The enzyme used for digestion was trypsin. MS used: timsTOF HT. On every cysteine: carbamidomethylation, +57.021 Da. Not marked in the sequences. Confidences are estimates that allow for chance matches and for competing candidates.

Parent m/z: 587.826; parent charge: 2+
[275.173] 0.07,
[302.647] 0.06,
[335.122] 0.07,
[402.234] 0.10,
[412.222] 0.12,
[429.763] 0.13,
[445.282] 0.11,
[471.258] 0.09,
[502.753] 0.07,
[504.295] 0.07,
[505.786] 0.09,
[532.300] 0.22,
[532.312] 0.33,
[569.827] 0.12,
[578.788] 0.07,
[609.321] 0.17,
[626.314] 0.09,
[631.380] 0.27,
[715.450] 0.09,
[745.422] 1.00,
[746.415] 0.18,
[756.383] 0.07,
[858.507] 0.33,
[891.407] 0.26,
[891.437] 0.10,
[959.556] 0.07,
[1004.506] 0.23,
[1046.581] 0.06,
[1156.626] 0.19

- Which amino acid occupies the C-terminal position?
  K, lysine.

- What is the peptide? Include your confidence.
  GASTINVSGLGAK [0.99]

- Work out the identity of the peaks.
  275.173 [y3]; 412.222 [b5-H2O]; 429.763 [y9²⁺]; 445.282 [y5]; 532.312 [y6]; 626.314 [b7-NH3]; 631.380 [y7]; 745.422 [y8]; 858.507 [y9]; 959.556 [y10]; 1046.581 [y11]